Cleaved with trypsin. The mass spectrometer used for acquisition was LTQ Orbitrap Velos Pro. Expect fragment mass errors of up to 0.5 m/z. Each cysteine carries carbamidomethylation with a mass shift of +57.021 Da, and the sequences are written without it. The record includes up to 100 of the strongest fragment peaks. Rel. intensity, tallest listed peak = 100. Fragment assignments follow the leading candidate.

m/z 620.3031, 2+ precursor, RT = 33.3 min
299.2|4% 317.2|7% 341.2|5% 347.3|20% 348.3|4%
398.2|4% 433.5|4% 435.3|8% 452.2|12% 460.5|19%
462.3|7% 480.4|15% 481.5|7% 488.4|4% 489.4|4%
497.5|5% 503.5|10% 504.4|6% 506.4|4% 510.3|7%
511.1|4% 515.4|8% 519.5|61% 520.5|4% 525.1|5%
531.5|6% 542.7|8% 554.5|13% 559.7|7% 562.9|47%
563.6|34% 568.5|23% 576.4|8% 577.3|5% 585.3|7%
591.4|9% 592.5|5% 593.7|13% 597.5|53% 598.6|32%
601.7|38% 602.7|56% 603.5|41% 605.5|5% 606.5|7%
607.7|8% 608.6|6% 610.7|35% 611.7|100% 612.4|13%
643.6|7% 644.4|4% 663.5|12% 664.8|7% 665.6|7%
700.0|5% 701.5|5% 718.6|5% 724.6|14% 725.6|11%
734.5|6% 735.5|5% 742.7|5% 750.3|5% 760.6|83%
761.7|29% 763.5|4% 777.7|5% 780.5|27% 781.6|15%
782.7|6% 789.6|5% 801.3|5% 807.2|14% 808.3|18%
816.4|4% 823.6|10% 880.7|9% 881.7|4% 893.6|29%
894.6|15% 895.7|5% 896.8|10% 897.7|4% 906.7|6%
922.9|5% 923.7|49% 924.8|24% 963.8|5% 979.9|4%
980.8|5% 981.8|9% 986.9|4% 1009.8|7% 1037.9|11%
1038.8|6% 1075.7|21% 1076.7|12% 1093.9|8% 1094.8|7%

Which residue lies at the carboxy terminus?
K, that is, lysine.

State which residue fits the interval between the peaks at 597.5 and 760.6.
A gap of 163.1 fits tyrosine (Y), residue mass 163.1.

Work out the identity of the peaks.
347.3: y3 +SLK, 460.5: y4 +L, 597.5: y5 +H, 760.6: y6 +Y, 923.7: y7 +Y, 519.5: y8(2+) +N, 562.9: y9(2+) +S, 317.2: b3 +DSN, 480.4: b4 +Y, 780.5: b6 +YH, 893.6: b7 +L, 742.7: y6-H2O, 462.3: b4-H2O, 763.5: b6-NH3, 1075.7: b9-H2O, 611.7: p-H2O(2+), 761.7: y6+i, 781.6: b6+i, 894.6: b7+i, 924.8: y7+i, 1076.7: b9-H2O+i

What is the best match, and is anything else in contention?
DSNYYHLSLK (firm, 99%)